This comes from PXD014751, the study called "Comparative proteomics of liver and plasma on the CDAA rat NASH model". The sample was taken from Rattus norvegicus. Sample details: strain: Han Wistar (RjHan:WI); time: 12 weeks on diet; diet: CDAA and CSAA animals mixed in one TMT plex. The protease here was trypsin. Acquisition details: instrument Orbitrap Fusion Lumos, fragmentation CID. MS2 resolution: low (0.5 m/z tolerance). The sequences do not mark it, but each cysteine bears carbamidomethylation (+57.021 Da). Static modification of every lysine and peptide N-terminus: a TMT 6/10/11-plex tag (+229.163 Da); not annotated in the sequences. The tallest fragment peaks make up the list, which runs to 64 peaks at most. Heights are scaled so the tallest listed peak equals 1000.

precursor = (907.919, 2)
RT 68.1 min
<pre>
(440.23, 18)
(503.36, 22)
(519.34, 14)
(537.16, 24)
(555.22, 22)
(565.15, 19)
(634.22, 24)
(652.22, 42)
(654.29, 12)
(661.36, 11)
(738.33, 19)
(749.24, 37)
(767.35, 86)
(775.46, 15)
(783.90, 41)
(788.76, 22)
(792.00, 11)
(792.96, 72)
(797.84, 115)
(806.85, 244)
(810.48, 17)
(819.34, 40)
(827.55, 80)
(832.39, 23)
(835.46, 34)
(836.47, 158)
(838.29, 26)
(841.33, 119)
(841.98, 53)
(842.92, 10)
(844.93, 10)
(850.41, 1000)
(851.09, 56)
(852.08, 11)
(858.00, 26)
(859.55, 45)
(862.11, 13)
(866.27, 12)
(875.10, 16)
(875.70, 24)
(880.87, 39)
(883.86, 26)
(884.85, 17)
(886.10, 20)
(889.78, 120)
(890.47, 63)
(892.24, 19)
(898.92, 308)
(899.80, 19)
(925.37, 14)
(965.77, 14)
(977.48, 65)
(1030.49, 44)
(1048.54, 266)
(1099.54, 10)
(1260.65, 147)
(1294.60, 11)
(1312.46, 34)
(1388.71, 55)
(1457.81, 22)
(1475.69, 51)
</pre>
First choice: GSEGTGTASAPDQSHSP
Confidence: 0.99
Alternatives: none close
Explained intensity: 68%
From protein: Mitochondrial ribosomal protein S2 (Mrps2, A0ABK0L579)
Protein positions: 379-395
Taxon: Rattus norvegicus
Precursor neutral mass: 1813.823 Da
Residues whose order the peaks leave open: G1-E3, G4-T5, G6-T7, P11-D12
Marked peaks:
b3: 503.36
y5-H2O: 537.16
y5: 555.22
y6-H2O: 652.22
b5: 661.36
y7-H2O: 749.24
y7: 767.35
b15-H2O++: 797.84
b15++: 806.85
b7: 819.34
y8: 838.29
b16++: 850.41
b8: 890.47
p-H2O++: 898.92
b9: 977.48
b10-H2O: 1030.49
b10: 1048.54
b12: 1260.65
y14: 1312.46
b13: 1388.71
b14-H2O: 1457.81
b14: 1475.69